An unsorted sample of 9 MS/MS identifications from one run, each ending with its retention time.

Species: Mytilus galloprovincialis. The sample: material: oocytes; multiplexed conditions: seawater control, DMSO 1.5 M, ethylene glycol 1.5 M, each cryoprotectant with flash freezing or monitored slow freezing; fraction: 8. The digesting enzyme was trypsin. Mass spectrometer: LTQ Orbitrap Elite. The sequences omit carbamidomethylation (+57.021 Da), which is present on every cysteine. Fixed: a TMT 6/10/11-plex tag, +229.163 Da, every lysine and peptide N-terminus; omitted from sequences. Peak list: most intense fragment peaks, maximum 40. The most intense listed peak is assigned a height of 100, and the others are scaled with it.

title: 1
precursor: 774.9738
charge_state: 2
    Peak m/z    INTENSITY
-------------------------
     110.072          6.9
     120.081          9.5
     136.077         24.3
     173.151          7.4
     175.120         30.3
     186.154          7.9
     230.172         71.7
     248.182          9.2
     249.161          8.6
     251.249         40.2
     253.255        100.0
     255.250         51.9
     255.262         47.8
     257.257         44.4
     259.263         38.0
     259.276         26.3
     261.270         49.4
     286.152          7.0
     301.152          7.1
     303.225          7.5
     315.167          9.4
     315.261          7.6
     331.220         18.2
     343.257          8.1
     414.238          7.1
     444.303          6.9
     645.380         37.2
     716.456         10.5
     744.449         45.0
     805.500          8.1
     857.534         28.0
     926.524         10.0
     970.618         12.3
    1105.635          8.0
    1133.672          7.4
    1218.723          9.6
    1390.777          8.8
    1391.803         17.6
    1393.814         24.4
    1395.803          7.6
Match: TLSNVLLYIQR [almost certain]
Labelled peaks:
immonium Y	136.077
y1	175.120
intact tag	230.172
y2-NH3	286.152
SNV internal	301.152
a1	303.225
LSN internal	315.167
b1	331.220
LSNV internal	414.238
b2	444.303
b4	645.380
a5	716.456
b5	744.449
y6	805.500
b6	857.534
b7	970.618
y9	1105.635
b8	1133.672
y10	1218.723
RT (min): 155.5

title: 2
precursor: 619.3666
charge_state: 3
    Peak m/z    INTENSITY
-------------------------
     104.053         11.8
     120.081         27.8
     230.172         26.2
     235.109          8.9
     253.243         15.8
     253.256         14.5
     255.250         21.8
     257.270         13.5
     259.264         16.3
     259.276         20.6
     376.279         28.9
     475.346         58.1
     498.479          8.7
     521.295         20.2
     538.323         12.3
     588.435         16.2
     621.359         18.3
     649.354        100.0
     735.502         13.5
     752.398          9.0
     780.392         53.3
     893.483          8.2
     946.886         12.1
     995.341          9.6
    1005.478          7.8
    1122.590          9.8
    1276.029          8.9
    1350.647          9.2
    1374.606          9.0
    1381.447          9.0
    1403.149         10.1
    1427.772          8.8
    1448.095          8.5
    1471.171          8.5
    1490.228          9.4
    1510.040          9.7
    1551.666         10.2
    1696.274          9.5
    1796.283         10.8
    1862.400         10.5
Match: AYGQMLLDFIVK [almost certain]
Labelled peaks:
immonium M	104.053
immonium F	120.081
intact tag	230.172
y1	376.279
y2	475.346
b3	521.295
y3	588.435
a4	621.359
b4	649.354
y4	735.502
a5	752.398
b5	780.392
b6	893.483
RT (min): 195.8

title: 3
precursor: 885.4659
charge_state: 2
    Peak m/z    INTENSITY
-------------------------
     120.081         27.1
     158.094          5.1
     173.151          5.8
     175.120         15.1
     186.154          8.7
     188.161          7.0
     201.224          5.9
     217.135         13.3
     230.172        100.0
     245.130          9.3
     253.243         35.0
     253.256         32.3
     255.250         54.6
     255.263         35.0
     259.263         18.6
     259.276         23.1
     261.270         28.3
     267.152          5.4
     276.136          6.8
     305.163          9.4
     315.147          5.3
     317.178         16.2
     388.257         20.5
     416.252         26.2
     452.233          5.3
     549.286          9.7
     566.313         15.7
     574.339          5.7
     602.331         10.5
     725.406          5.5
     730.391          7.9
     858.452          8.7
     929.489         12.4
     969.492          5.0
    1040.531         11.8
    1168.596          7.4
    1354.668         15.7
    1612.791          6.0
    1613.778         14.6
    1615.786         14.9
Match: WWQAGAFQPFFR [almost certain]
Labelled peaks:
immonium F	120.081
y1-NH3	158.094
y1	175.120
intact tag	230.172
GAF internal	276.136
y2-NH3	305.163
a1	388.257
b1	416.252
y3-NH3	452.233
y4-NH3	549.286
y4	566.313
a2	574.339
b2	602.331
b3	730.391
b5	858.452
b6	929.489
y8	969.492
y9	1040.531
y10	1168.596
y11	1354.668
RT (min): 184.3

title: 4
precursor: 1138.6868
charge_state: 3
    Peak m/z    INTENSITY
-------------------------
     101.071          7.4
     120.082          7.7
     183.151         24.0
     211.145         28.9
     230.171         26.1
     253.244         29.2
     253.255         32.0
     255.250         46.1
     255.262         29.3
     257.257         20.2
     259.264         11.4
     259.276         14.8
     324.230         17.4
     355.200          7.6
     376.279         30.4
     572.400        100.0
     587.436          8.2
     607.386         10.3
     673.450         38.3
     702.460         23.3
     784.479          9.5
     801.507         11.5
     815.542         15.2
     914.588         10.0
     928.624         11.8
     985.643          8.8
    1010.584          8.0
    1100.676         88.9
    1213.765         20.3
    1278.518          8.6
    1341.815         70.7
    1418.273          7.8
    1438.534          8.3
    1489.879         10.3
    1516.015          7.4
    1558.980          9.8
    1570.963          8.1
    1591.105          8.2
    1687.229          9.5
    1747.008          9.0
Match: KDIIGDLQFTSQPLILSATLQTPVK [almost certain]
Labelled peaks:
immonium Q	101.071
immonium F	120.082
PL-CO internal	183.151
PL internal	211.145
intact tag	230.171
PLI internal	324.230
y1	376.279
y3	572.400
b1	587.436
b7++	607.386
y4	673.450
b2	702.460
y5-NH3	784.479
y5	801.507
b3	815.542
y6	914.588
b4	928.624
b5	985.643
b6	1100.676
b7	1213.765
b8	1341.815
RT (min): 185.2

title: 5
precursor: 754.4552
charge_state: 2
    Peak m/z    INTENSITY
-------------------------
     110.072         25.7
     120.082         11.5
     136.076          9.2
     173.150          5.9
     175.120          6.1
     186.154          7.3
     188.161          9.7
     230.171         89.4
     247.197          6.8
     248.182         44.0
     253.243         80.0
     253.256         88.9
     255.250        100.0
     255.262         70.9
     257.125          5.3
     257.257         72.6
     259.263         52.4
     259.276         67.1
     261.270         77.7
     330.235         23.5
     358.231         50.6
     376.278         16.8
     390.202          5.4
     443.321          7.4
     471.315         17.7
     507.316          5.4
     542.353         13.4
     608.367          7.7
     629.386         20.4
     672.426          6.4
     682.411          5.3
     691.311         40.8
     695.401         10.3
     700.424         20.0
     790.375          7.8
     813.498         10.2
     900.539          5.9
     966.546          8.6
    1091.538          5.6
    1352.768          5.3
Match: QLASALSTMK [almost certain]
Labelled peaks:
intact tag	230.171
a1	330.235
b1	358.231
y1	376.278
a2	443.321
b2	471.315
y2	507.316
b3	542.353
y3	608.367
b4	629.386
a5	672.426
b5-H2O	682.411
y4	695.401
b5	700.424
b7	900.539
y7	966.546
RT (min): 120.3

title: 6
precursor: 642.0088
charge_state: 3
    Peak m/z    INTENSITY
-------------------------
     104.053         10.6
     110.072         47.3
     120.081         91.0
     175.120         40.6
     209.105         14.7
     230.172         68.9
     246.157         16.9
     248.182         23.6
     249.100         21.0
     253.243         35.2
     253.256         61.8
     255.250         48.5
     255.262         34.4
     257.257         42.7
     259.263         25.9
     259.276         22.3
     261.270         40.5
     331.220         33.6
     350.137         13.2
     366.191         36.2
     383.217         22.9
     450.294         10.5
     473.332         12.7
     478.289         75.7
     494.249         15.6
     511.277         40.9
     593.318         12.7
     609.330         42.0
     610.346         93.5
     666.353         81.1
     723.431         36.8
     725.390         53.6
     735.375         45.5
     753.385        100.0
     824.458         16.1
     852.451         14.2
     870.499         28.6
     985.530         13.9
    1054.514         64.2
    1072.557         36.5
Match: TFMGSVSDFIVQHAR [almost certain]
Labelled peaks:
immonium M	104.053
immonium H	110.072
immonium F	120.081
y1	175.120
HA internal	209.105
intact tag	230.172
y2	246.157
b1	331.220
SDF internal	350.137
y3-NH3	366.191
y3	383.217
a2	450.294
b2	478.289
y4-NH3	494.249
y4	511.277
y5-NH3	593.318
b3	609.330
y5	610.346
b4	666.353
y6	723.431
a5	725.390
b5-H2O	735.375
b5	753.385
a6	824.458
b6	852.451
y7	870.499
y8	985.530
b8	1054.514
y9	1072.557
RT (min): 147.6

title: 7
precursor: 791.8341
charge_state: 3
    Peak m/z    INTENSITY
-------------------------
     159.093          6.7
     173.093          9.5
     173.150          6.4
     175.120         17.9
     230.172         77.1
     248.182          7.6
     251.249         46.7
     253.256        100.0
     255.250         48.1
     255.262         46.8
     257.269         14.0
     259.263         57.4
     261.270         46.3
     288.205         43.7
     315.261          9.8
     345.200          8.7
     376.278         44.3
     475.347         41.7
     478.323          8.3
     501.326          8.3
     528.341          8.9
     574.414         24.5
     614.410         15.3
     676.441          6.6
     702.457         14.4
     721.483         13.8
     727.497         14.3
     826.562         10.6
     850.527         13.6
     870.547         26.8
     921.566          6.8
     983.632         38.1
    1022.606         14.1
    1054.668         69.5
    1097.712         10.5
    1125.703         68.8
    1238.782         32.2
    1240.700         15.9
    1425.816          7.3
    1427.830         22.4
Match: DKPAIAALLTAEFVVK [almost certain]
Labelled peaks:
intact tag	230.172
b1	345.200
y1	376.278
y2	475.347
y3	574.414
b9++	676.441
b2	702.457
y4	721.483
y5	850.527
b4	870.547
y6	921.566
b5	983.632
y7	1022.606
b6	1054.668
a7	1097.712
b7	1125.703
b8	1238.782
Likely interfering peptide: ITGILVWAPDIR (2+), giving y1 175.120, y2 288.205, b3 501.326, b4 614.410, b5 727.497, b6 826.562, y11 1240.700
RT (min): 178.3

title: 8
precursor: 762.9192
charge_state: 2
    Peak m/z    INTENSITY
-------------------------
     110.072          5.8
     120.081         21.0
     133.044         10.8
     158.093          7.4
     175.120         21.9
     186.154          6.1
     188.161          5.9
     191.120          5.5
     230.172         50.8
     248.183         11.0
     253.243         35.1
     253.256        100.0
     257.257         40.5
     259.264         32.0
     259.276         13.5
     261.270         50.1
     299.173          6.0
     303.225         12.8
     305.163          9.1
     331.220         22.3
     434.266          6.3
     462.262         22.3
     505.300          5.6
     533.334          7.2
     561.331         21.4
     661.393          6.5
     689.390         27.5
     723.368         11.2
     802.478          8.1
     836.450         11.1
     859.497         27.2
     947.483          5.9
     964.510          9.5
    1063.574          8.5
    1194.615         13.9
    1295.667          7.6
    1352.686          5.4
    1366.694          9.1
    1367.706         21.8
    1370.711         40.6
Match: TMVQLGLCAFR [almost certain]
Labelled peaks:
immonium F	120.081
immonium C(cam)	133.044
y1-NH3	158.093
y1	175.120
intact tag	230.172
QLG internal	299.173
a1	303.225
y2-NH3	305.163
b1	331.220
a2	434.266
b2	462.262
a3	533.334
b3	561.331
a4	661.393
b4	689.390
y6	723.368
b5	802.478
y7	836.450
b6	859.497
y8-NH3	947.483
y8	964.510
y9	1063.574
y10	1194.615
RT (min): 145.0

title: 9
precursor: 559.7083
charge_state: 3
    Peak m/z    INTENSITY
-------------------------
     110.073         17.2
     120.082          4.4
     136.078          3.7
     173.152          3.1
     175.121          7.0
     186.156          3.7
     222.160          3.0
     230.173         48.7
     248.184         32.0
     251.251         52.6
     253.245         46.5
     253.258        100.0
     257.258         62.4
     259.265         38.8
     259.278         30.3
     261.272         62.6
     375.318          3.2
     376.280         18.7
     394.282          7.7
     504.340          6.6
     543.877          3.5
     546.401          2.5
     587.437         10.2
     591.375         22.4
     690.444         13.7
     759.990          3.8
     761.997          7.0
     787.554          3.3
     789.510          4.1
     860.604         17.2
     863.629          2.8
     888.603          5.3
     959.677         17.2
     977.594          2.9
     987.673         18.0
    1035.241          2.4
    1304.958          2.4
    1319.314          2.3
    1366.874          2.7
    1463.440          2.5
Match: KLSTVVSQK [highly likely]
Labelled peaks:
intact tag	230.173
y1	376.280
b3++	394.282
y2	504.340
b6++	543.877
b1	587.437
y3	591.375
y4	690.444
b3	787.554
y5	789.510
a4	860.604
b4	888.603
a5	959.677
y7	977.594
b5	987.673
RT (min): 87.9